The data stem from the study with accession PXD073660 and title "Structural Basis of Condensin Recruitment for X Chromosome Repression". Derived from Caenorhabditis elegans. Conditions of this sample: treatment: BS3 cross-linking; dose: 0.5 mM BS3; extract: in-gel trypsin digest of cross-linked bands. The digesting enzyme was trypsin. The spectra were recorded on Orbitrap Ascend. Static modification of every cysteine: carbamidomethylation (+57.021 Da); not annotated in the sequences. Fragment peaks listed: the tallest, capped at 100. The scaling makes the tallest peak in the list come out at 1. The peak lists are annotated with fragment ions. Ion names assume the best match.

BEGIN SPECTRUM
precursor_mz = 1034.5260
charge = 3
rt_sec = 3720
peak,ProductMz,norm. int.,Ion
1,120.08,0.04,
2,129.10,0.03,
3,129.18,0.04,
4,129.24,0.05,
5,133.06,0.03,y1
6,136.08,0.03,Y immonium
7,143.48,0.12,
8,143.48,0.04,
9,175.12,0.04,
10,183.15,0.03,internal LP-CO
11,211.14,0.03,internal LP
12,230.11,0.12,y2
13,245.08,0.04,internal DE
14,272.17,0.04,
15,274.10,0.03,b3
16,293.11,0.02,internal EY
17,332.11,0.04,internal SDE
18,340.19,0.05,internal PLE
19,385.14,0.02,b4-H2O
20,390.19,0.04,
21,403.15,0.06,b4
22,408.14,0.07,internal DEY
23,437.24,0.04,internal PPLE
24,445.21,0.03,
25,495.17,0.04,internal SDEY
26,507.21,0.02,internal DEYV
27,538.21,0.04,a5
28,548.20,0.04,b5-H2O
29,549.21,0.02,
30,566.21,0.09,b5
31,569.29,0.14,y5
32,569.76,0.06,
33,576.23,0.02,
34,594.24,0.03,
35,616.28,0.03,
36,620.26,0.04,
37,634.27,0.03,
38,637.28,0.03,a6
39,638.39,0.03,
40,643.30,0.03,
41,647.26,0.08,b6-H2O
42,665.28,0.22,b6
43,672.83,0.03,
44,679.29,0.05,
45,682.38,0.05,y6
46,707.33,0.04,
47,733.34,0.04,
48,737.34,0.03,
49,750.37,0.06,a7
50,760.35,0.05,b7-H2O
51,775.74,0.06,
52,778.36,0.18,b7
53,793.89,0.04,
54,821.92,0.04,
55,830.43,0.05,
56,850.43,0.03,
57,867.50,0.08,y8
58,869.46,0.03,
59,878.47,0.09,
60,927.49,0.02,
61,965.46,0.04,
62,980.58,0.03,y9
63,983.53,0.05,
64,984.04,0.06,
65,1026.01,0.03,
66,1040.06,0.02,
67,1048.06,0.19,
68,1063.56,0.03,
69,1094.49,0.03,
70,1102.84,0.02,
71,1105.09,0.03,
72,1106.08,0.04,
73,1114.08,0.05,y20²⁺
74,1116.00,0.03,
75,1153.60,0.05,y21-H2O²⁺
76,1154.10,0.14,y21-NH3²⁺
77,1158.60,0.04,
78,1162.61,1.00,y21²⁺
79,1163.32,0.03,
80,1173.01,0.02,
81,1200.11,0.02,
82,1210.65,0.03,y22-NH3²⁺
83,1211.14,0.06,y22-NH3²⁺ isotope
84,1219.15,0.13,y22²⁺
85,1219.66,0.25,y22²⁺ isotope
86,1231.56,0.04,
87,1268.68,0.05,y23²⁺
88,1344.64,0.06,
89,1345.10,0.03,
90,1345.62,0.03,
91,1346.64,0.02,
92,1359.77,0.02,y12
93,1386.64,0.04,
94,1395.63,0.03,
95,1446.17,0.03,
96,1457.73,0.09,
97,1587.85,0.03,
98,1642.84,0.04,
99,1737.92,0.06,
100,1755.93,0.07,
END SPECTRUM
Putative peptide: ASDEYVLPPLEANDLDEHLIGKLPIEPN
How sure: 0.99
PTMs: none; Matched intensity: 58%; Protein: Condensin complex subunit dpy-26 (dpy-26, G5EGE9); Measured neutral mass: 3100.556 Da; Termini: one end was not made by the enzyme; Order taken from the database: A1-D3, P9-D16, E17-L19, G21-K22, P24-E26